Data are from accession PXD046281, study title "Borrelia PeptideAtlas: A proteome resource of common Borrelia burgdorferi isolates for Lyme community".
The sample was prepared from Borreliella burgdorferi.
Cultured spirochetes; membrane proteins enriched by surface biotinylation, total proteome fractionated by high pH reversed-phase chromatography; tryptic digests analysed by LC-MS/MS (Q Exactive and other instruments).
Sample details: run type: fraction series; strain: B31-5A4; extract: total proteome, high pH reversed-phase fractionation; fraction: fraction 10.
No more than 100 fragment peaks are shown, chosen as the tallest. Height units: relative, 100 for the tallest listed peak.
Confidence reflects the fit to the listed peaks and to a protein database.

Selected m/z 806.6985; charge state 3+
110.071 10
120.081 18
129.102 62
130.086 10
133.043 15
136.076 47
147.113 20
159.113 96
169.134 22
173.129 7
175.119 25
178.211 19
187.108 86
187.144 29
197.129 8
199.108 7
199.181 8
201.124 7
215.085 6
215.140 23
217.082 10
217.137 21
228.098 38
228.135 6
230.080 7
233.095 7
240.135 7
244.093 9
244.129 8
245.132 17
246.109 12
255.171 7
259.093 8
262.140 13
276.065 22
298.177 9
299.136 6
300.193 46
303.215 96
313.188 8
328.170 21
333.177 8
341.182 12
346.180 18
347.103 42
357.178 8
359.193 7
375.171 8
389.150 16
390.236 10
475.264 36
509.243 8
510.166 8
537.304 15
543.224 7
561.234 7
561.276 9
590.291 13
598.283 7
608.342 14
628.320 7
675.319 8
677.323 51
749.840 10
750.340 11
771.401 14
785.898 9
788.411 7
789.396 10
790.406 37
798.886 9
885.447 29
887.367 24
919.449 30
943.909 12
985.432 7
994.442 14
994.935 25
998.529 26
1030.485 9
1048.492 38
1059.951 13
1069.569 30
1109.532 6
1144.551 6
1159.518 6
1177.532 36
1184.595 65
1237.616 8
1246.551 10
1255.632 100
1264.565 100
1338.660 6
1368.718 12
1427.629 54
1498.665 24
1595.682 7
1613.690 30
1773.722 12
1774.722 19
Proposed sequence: SVLMTLC(cam)DAYSEEELSDGDKR (99%)
Modified residues: carbamidomethylation on C7
Share of listed intensity explained: 63%
Bond coverage: 18 of 20
Observed mass: 2417.074 Da
Peak assignments:
Imm-C(cam) 133.043
Imm-Y 136.076
a2+ 159.113
internal-LS-CO 173.129
y1+ 175.119
b2+ 187.108
internal-TL-CO 187.144
internal-TL-H2O 197.129
internal-LS 201.124
internal-MT-H2O 215.085
internal-TL 215.140
internal-SE 217.082
internal-LM-CO 217.137
internal-MT 233.095
internal-DK 244.129
internal-LM 245.132
internal-EE 259.093
internal-C(cam)D 276.065
b3+ 300.193
y2+ 303.215
internal-LMT-H2O 328.170
internal-LMT 346.180
internal-C(cam)DA 347.103
internal-TLC(cam) 375.171
internal-LC(cam)D 389.150
y4+ 475.264
internal-C(cam)DAY 510.166
y5+ 590.291
y6+ 677.323
y13++ 749.840
y13++ iso1 750.340
y7+ 790.406
y15++ 887.367
y8+ 919.449
y16++ 943.909
y17-H2O++ 985.432
y17++ 994.442
y17++ iso1 994.935
y9-H2O+ 1030.485
y9+ 1048.492
y18++ 1059.951
y10-H2O+ 1159.518
y10+ 1177.532
y11-H2O+ 1246.551
y11+ 1264.565
y12+ 1427.629
y13+ 1498.665
y14-H2O+ 1595.682
y14+ 1613.690
y15+ 1773.722
y15+ iso1 1774.722